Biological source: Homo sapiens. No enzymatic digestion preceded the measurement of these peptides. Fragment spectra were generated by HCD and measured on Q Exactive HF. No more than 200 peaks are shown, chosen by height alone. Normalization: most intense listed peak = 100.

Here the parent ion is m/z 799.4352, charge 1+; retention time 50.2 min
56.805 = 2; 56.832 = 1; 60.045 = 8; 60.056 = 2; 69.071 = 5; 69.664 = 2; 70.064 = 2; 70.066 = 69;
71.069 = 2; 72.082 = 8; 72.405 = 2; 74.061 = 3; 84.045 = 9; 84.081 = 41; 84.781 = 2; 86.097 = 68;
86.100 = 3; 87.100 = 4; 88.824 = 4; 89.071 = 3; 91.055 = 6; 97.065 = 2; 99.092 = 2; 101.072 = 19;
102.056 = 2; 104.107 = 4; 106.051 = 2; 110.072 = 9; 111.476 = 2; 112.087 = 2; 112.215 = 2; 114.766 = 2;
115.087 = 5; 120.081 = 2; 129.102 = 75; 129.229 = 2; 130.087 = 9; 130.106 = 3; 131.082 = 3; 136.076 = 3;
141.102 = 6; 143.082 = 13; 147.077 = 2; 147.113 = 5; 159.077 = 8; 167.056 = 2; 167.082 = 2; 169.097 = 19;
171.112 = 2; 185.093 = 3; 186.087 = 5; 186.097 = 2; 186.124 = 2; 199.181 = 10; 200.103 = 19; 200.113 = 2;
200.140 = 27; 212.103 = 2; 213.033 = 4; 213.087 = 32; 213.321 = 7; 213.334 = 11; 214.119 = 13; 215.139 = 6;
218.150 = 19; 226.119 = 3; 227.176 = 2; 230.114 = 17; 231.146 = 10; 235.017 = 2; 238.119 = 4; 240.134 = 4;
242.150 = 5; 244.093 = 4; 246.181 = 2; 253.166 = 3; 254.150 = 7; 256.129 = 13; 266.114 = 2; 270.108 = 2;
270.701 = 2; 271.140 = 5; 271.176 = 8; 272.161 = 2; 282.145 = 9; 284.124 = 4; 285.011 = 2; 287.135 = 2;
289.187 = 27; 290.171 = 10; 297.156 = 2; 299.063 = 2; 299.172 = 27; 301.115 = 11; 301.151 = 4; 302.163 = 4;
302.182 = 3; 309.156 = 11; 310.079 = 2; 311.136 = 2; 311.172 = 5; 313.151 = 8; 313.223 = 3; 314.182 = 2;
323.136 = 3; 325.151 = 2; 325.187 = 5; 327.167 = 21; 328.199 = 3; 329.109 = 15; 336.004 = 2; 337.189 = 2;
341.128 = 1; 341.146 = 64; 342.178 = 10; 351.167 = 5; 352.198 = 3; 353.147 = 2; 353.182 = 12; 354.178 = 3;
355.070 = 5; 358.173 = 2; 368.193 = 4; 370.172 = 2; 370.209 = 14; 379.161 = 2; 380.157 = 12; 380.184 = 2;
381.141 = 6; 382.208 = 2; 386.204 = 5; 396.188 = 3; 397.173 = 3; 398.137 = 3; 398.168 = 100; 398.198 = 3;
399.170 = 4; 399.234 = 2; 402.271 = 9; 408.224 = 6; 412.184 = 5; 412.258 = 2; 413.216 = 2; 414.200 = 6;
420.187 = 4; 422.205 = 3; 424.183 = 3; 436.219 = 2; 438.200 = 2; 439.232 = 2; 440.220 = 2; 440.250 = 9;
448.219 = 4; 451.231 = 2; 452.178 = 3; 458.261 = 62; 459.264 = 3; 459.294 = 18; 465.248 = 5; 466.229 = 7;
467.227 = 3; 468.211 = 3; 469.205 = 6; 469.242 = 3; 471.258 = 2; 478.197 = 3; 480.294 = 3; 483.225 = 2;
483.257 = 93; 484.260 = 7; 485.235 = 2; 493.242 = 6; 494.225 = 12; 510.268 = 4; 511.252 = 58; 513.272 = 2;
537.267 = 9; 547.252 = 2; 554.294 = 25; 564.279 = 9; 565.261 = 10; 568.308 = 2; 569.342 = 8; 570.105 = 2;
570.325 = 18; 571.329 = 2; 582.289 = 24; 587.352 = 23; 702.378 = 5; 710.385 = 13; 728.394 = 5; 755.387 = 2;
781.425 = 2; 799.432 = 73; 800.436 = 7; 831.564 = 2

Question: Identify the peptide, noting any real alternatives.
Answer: PDQGIAKA
Estimated confidence: near certain

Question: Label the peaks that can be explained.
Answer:
m/z 398.17: b4
m/z 483.26: a5
m/z 799.43: precursor
m/z 70.07: P immonium
m/z 86.10: L/I immonium
m/z 341.15: b3
m/z 511.25: b5
m/z 84.08: K-17 immonium
m/z 213.09: b2
m/z 200.14: y2-18
m/z 299.17: internal QGI
m/z 289.19: y3
m/z 554.29: a6
m/z 582.29: b6
m/z 587.35: y6
m/z 101.07: Q immonium
m/z 218.15: y2
m/z 459.29: y5
m/z 570.33: y6-17
m/z 370.21: internal QGIA
m/z 710.39: b7
m/z 380.16: b4-18
m/z 494.23: b5-17
m/z 301.12: internal DQG
m/z 565.26: b6-17
m/z 84.05: Q-17 immonium
m/z 564.28: b6-18
m/z 402.27: y4
m/z 313.15: a3
m/z 271.18: y3-18
m/z 484.26: a5 iso1
m/z 800.44: precursor iso1
m/z 493.24: b5-18
m/z 414.20: internal DQGI
m/z 381.14: b4-17
m/z 186.09: internal QG
m/z 242.15: internal GIA
m/z 702.38: y7
m/z 244.09: internal DQ
m/z 399.17: b4 iso1
m/z 87.10: L/I immonium iso1
m/z 185.09: a2
m/z 313.22: internal IAK
m/z 571.33: y6-17 iso1
m/z 370.17: a4
m/z 171.11: internal GI
m/z 71.07: P immonium iso1
m/z 781.43: precursor-18